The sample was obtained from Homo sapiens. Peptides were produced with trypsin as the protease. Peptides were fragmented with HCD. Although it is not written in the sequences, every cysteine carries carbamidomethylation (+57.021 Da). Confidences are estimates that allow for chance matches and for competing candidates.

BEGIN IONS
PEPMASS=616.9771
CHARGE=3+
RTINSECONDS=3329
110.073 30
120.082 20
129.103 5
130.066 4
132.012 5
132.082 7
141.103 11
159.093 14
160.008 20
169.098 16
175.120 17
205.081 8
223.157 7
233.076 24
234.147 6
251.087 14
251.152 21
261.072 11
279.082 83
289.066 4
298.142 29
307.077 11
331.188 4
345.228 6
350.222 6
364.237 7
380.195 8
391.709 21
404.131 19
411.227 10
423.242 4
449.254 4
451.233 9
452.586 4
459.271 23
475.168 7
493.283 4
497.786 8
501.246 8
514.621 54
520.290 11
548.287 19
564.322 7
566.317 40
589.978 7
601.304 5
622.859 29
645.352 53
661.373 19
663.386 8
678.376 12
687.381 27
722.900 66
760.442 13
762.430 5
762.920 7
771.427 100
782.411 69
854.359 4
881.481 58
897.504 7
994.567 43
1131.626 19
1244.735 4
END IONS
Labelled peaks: y1 +R = 175.120 | y3 +AV = 345.228 | y4 +N = 459.271 | y5 +W = 645.352 | y6 +H = 782.411 | y6 2+ = 391.709 | y7 +V = 881.481 | y8 +L = 994.567 | y8 2+ = 497.786 | y9 +H = 1131.626 | y9 2+ = 566.317 | y10 2+ +L = 622.859 | y11 2+ +E = 687.381 | y12 2+ +A = 722.900 | y13 2+ +P = 771.427 | y13 3+ = 514.621 | y11-H2O 2+ = 678.376 | y13-NH3 2+ = 762.920 | PA-CO internal = 141.103 | PA internal = 169.098 | LH-CO internal = 223.157 | LH internal = 251.152 | PAE internal = 298.142 | HLV internal = 350.222 | LHL internal = 364.237 | ELH internal = 380.195 | PAEL internal = 411.227 | AELH internal = 451.233 | ELHL internal = 493.283 | PAELH internal = 548.287 | PAELHL internal = 661.373 | Imm-H = 110.073 | Imm-F = 120.082 | Imm-W = 159.093
Candidates, best first:
- CFPAELHLVHWNAVR, probable, 90%
Molecular formula: C85H125N25O20S
Calculated mass: 1847.9253 Da
Matched intensity: 73%
Cleavages seen: 12 of 14
Protein: Carbonic anhydrase 5B, mitochondrial (CA5B, Q9Y2D0)
Order not fixed by the main ion series: C1-F2, A13-V14